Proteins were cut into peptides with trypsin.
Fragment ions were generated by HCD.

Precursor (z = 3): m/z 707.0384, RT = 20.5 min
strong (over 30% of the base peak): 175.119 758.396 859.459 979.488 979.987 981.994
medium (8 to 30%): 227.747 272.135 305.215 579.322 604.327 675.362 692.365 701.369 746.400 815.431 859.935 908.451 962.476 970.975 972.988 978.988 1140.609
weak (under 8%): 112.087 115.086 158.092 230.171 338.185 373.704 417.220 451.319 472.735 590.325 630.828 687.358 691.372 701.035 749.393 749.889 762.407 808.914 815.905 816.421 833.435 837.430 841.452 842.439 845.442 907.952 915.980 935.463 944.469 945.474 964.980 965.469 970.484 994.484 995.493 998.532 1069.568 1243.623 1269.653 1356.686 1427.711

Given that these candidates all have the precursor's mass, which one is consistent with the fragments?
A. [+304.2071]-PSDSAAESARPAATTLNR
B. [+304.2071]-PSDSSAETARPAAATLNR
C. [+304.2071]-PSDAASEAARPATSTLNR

C, that is, [+304.2071]-PSDAASEAARPATSTLNR.

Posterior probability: 99%
Peak annotations:
y15^2	758.396
y8	859.459
y1	175.119
b3	604.327
b17^2	972.988
y11^2	579.322
b7	962.476
cleaved tag	305.215
b5	746.400
b4	675.362
y2-17	272.135
prec-17^3	701.369
b6-18	815.431
y11-17	1140.609
b6	833.435
imm. R-17	112.087
y8-17	842.439
y10-17	1069.568
y12-17	1269.653
y6	691.372
b10^2	630.828
y13-17	1356.686
y15-17^2	749.889
b7-18 isotope	945.474
y9-17	998.532
b7-18	944.469
b16^2	915.980
y14-17	1427.711
b14^2	808.914
y5	590.325
y13^2	687.358
prec-18^3	701.035
y1-17	158.092
y7	762.407
y16^2	815.905
y15-18^2	749.393
y8-18	841.452
b10-17	1243.623